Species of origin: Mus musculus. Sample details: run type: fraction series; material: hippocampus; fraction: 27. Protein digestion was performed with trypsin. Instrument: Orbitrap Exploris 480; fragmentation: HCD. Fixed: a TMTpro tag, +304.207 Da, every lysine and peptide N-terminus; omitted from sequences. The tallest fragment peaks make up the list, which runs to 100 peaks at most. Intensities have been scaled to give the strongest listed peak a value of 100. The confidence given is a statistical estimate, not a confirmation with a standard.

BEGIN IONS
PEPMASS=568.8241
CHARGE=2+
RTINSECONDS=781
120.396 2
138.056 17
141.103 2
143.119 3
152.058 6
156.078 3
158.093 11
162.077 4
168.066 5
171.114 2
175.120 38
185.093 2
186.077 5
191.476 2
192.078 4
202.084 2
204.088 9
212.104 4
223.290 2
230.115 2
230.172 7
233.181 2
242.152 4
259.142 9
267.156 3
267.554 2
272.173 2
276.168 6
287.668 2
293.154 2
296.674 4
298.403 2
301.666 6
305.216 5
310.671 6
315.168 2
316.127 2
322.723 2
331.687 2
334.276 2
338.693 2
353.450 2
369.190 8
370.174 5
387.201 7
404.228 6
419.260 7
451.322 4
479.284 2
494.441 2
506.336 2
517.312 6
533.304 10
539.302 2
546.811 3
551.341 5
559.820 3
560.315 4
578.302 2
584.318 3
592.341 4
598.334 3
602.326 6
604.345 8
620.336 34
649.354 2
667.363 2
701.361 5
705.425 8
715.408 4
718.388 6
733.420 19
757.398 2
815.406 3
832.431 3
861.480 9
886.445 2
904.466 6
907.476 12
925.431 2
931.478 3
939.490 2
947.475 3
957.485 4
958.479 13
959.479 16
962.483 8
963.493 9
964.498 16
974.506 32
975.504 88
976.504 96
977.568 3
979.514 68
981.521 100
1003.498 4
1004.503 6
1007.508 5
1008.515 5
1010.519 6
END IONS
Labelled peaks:
175.120 y(1) +R
276.168 y(2) +T
404.228 y(3) +Q
517.312 y(4) +I
604.345 y(5) +S
718.388 y(6) +N
419.260 b(1) +N
533.304 b(2) +N
620.336 b(3) +S
733.420 b(4) +I
861.480 b(5) +Q
158.093 y(1)-NH3
259.142 y(2)-NH3
387.201 y(3)-NH3
701.361 y(6)-NH3
602.326 b(3)-H2O
715.408 b(4)-H2O
592.341 a(3)
705.425 a(4)
559.820 precursor-H2O^2+
560.315 precursor-NH3^2+
315.168 internal NSI
305.216 cleaved tag
Rank 1: NNSIQTR 0.99
Elemental formula: C40[13C]7H82N14[15N]2O16
Monoisotopic mass: 1135.6270 Da
Explained intensity: 24%
Cleavages seen: 6 of 6
From protein: Syntaxin-16 (Stx16, Q8BVI5)
Protein positions: 15-21
Species: Mus musculus
Neutral mass: 1135.634 Da